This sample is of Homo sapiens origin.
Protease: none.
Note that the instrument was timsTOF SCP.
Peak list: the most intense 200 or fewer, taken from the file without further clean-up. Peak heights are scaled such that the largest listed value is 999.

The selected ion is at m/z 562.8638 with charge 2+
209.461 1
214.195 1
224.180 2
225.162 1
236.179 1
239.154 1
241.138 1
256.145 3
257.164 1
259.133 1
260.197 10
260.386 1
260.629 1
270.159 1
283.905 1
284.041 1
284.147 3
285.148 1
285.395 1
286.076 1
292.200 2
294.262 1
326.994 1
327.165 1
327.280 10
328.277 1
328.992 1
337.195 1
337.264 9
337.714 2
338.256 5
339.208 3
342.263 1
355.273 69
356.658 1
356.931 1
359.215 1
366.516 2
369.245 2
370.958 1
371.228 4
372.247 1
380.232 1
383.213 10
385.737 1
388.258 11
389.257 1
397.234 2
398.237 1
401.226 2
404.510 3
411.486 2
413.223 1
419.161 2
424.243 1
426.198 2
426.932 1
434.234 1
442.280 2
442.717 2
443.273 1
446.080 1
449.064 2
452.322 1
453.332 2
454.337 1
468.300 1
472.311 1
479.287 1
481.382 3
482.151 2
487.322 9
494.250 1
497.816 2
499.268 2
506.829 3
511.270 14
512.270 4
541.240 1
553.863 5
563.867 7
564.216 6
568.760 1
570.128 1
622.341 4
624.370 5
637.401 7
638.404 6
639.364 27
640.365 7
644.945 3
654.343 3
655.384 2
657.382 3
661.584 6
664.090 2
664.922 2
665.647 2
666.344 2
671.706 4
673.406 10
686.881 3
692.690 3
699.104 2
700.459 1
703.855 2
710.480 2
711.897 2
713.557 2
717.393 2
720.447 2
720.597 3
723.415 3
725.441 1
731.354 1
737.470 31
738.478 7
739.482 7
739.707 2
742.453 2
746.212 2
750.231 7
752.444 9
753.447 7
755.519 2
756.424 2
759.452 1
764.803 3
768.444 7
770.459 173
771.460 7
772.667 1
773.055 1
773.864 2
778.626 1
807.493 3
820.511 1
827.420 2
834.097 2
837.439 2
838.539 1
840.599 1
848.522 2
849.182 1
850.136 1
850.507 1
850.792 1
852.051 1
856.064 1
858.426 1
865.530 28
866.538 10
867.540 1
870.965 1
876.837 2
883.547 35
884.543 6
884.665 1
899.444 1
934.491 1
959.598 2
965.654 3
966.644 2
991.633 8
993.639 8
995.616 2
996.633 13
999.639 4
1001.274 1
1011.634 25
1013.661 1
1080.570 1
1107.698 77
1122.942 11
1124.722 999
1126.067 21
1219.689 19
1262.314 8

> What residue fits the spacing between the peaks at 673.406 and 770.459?
The step is 97.053; proline (P) has residue mass 97.053 and matches it.

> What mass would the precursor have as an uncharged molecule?
Evaluating 2 × (m/z − 1.00728) gives 1123.713 Da.

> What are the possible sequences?
KLIPWVQKI
P(correct): 0.99

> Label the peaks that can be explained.
214.20 a2; 224.18 b2-H2O; 225.16 b2-NH3; 260.20 y2; 327.28 a3; 337.26 b3-H2O; 355.27 b3; 369.25 b6^2; 371.23 y3-NH3; 383.21 internal-PWV; 385.74 y6^2; 388.26 y3; 389.26 y3 13C; 442.28 y7^2; 452.32 b4; 487.32 y4; 511.27 internal-PWVQ; 512.27 internal-PWVQ 13C; 553.86 prec-H2O^2; 639.36 internal-PWVQK; 640.37 internal-PWVQK 13C; 673.41 y5; 720.45 b6-NH3; 737.47 b6; 738.48 b6 13C; 739.48 b6 13C2; 770.46 y6; 771.46 y6 13C; 848.52 b7-NH3; 865.53 b7; 866.54 b7 13C; 867.54 b7 13C2; 883.55 y7; 884.54 y7 13C; 993.64 b8; 996.63 y8; 1124.72 prec

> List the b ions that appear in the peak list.
b3, b4, b6, b7 and b8.